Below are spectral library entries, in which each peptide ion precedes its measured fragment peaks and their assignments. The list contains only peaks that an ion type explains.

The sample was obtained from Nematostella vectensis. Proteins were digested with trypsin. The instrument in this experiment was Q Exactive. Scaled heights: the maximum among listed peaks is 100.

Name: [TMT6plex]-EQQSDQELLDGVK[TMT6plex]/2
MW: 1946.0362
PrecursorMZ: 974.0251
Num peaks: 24
230.170 73 tag ion
258.108 7 QE internal
331.217 12 a1
359.212 31 b1
376.275 53 y1
475.342 7 y2
487.270 19 b2
532.365 100 y3
587.332 8 a3
615.328 14 b3
647.391 17 y4
702.358 7 b4
760.474 10 y5
817.386 37 b5
873.560 9 y6
945.447 10 b6
1046.488 5 a7
1074.488 22 b7
1113.640 4 y8-NH3
1130.660 8 y8
1187.569 10 b8
1300.655 7 b9
1398.659 4 b10-NH3
1415.679 19 b10
Assignment confidence: very strong, 99%

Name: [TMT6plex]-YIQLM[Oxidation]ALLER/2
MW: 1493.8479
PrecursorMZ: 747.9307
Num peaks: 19
175.118 100 y1
230.169 95 tag ion
287.133 9 y2-NH3
365.237 35 a1
393.231 63 b1
400.217 9 y3-NH3
478.320 15 a2
506.315 30 b2
601.364 11 y5
606.378 11 a3
634.372 42 b3
684.402 16 y6-CH4SO
797.483 16 y7-CH4SO
830.493 32 b5-CH4SO
901.529 32 b6-CH4SO
925.542 30 y8-CH4SO
965.527 10 b6
1014.613 22 b7-CH4SO
1038.625 39 y9-CH4SO
Assignment confidence: very strong, 99%

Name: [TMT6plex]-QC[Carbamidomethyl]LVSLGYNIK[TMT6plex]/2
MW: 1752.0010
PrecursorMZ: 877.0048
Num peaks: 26
136.075 9 Imm-Y
230.169 100 tag ion
330.232 19 a1
358.227 38 b1
376.274 56 y1
489.357 16 y2
490.262 11 a2
518.256 37 b2
603.346 16 a3
603.400 18 y3
631.340 37 b3
702.413 7 a4
730.408 33 b4
766.463 7 y4
799.430 7 b5-H2O
817.439 22 b5
823.483 25 y5
912.513 10 b6-H2O
930.521 8 b6
936.566 10 y6
987.543 12 b7
1023.598 26 y7
1122.673 8 y8
1150.613 5 b8
1264.646 6 b9
1395.772 6 y10
Assignment confidence: very strong, 99%

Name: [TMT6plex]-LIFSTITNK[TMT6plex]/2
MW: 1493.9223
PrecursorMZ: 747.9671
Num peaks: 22
120.080 6 Imm-F
230.169 100 tag ion
315.258 26 a1
343.253 64 b1
376.274 26 y1
428.341 9 a2
456.336 41 b2
490.316 13 y2
575.410 4 a3
591.363 28 y3
603.404 16 b3
690.435 12 b4
704.446 10 y4
773.472 8 b5-H2O
791.483 13 b5
805.494 9 y5
886.556 6 b6-H2O
892.525 20 y6
904.566 8 b6
1005.615 6 b7
1039.593 30 y7
1152.677 23 y8
Assignment confidence: very strong, 99%